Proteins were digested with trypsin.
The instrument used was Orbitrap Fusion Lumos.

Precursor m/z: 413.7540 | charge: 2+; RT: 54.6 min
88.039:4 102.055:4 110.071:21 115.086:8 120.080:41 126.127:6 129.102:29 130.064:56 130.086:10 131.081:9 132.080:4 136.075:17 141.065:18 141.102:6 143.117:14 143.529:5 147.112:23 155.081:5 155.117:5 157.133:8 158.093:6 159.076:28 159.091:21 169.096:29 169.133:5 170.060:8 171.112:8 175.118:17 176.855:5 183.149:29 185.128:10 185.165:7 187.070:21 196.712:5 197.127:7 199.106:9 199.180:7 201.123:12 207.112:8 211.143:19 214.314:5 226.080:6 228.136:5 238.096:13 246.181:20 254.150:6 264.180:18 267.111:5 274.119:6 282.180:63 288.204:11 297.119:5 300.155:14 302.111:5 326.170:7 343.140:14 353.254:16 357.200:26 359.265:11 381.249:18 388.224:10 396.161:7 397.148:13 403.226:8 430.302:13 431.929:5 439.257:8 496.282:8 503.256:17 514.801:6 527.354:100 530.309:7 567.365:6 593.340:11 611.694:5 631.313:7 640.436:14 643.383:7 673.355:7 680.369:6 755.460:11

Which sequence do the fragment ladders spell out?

Precursor (2+) at m/z 413.7540: neutral mass 825.493 Da.

Beginning at water plus a proton (19.018), read the y ions from the C-terminus:
y1 147.112: +128.094 = K
y2 246.181: +99.069 = V
y3 359.265: +113.084 = L/I
y4 430.302: +71.037 = A
y5 527.354: +97.052 = P
y6 640.436: +113.082 = L/I
y7 755.460: +115.024 = D
Final y -> MH+: 71.04 = A

b-ion ladder, read starting at the N-terminus, from a single proton (1.007):
b? 187.070: +186.063 = a gap that fits W, or A + D, or E + G (order open)
b? 300.155: +113.085 = L/I

ADIPALVK is the matched peptide, and its calculated mass is 825.496 Da. Note that the steps do not separate L from I.

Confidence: almost certain
Annotated peaks:
88.04 → Imm-D
129.10 → y1-H2O
130.09 → y1-NH3
147.11 → y1
159.08 → a2
187.07 → b2
246.18 → y2
264.18 → y5++
282.18 → IPA internal
300.16 → b3
326.17 → DIP internal
359.27 → y3
381.25 → PALV internal
430.30 → y4
527.35 → y5
640.44 → y6
755.46 → y7